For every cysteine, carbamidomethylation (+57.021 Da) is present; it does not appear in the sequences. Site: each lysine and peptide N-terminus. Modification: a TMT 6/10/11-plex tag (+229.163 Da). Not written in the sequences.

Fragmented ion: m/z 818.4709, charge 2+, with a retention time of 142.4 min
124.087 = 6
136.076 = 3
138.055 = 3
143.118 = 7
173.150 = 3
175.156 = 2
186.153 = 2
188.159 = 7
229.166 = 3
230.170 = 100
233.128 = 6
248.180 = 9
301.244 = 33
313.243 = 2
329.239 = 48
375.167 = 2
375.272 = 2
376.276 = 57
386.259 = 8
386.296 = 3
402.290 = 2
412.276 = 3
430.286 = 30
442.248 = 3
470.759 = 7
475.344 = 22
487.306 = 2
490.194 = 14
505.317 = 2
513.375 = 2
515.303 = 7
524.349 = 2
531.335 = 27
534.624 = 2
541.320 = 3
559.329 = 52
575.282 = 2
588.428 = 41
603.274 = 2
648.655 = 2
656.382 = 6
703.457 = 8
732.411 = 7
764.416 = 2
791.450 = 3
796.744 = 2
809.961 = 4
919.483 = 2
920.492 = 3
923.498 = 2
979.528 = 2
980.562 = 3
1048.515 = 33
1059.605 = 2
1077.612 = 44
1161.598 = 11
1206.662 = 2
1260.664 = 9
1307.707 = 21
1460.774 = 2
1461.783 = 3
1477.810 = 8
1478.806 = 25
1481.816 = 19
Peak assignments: 376.276: y(1)+ +K, 475.344: y(2)+ +V, 588.428: y(3)+ +L, 703.457: y(4)+ +D, 980.562: y(6)+ +YN, 1077.612: y(7)+ +P, 1206.662: y(8)+ +E, 1307.707: y(9)+ +T, 329.239: b(1)+ +V, 430.286: b(2)+ +T, 559.329: b(3)+ +E, 656.382: b(4)+ +P, 1048.515: b(7)+ +YND, 1161.598: b(8)+ +L, 1260.664: b(9)+ +V, 1059.605: y(7)-H2O+, 412.276: b(2)-H2O+, 541.320: b(3)-H2O+, 301.244: a(1)+, 402.290: a(2)+, 531.335: a(3)+, 809.961: p-NH3++, 375.167: int. PYN, 490.194: int. PYND, 603.274: int. PYNDL, 136.076: Imm-Y, 230.170: cleaved tag
Candidates, best first: {"VTEPYNDLVK": 0.99}
Calculated mass: 1634.9285 Da; Precursor mass error: -0.8 ppm; Share of listed intensity explained: 77%; Bonds covered: 8 of 9; Source protein: Metal transporter CNNM4 (CNNM4, Q6P4Q7); Location: 347-356; Taxon: Homo sapiens; Neutral mass: 1634.927 Da; Order not shown by the fragments: Y5-N6

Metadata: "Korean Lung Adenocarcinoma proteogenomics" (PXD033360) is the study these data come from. Source species: Homo sapiens. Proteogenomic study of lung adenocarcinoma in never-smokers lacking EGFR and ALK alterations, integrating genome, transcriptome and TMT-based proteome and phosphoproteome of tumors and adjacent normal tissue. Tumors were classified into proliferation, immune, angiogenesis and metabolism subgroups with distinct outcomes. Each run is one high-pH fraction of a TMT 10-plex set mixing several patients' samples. Conditions of this sample: material: lung tissue; clinical group: never-smoker lung adenocarcinoma without EGFR or ALK alteration; extract: tryptic peptides, high-pH reversed-phase fraction, global proteome; fraction: 13. Protease: trypsin. Mass spectrometer: Q Exactive. Fragmentation method: HCD.